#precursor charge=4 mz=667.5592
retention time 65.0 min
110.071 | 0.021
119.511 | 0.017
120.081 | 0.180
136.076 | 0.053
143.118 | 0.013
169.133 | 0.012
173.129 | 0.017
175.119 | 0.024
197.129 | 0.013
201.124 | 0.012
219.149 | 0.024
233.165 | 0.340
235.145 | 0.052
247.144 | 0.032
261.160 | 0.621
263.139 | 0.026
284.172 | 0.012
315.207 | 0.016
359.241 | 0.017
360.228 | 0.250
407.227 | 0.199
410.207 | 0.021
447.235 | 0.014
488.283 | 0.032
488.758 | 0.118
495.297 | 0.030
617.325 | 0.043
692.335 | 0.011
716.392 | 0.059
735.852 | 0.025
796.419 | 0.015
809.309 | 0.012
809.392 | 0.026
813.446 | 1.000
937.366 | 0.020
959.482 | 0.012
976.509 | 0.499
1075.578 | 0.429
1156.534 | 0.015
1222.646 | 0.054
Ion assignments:
284.17,y2 +HK
447.24,y3 +Y
1156.53,y9
692.34,y11++ +NL
735.85,y12++ +S
809.39,y13++ +F
201.12,b2 +VT
809.31,b7
937.37,b9 +AG
173.13,a2
110.07,Imm-H
120.08,Imm-F
136.08,Imm-Y
Putative peptide: VTGC(cam)EFDAGIFSNLTQDHLDYHK
Chance of being right: 90%
Mods: carbamidomethylation on C4
Formula: C117H171N31O39S
Calculated monoisotopic mass: 2666.2071 Da
Mass error: +0.2 ppm
Bonds covered: 9 of 22
Precursor neutral mass: 2666.208 Da
Order not fixed by the main ion series: V1-T2, G3-D7, A8-G9, N13-L14, T15-D20, H22-K23
Another precursor seems to contribute: IFVYPVEEAIR (2+, m/z 668.37): y1 175.12, b2 261.16, y3 359.24, b3 360.23, y4 488.28, y5 617.33, y6 716.39, y7 813.45, y8 976.51, y9 1075.58, y10 1222.65

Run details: The digest was prepared with trypsin. Precursors were fragmented using HCD; instrument: Orbitrap Exploris 480.